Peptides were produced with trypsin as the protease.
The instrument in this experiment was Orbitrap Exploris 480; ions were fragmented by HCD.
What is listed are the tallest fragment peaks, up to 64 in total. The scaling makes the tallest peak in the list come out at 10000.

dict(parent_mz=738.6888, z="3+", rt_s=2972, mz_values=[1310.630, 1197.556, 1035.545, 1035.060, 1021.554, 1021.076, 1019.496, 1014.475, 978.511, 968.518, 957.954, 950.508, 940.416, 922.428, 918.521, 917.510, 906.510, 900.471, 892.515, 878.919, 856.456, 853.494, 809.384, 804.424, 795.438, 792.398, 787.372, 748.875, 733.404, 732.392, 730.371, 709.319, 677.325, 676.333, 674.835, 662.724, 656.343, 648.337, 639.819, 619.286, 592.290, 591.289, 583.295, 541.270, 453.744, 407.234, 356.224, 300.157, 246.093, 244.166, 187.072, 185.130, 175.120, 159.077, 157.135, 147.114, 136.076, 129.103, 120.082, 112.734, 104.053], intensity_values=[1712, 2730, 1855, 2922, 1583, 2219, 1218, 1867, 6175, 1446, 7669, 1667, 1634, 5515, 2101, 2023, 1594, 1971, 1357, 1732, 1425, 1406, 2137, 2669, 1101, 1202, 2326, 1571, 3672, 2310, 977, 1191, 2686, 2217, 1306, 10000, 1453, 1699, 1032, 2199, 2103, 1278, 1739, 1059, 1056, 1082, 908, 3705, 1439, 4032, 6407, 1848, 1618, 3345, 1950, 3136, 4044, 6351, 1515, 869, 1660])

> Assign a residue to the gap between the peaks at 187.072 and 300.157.
The distance between the peaks is 113.085, which fits the residue mass of leucine or isoleucine (L/I), 113.084.

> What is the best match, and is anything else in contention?
* DALASMESVLKEMTDGEYPK: very high, 99%

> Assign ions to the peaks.
immonium M at 104.053; y1-H2O at 129.103; immonium Y at 136.076; y1 at 147.114; a2 at 159.077; b2 at 187.072; y2 at 244.166; b3 at 300.157; y3 at 407.234; y13++ at 748.875; y7 at 809.384; y15++ at 878.919; y16++ at 922.428; y8 at 940.416; y17++ at 957.954; y10 at 1197.556; y11 at 1310.630

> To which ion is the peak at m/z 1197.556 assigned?
Peak m/z 1197.556 -> y10: the last 10 residues (KEMTDGEYPK), charge 1+.

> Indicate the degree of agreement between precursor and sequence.
The expected m/z is 738.6817, making the error +9.6 ppm.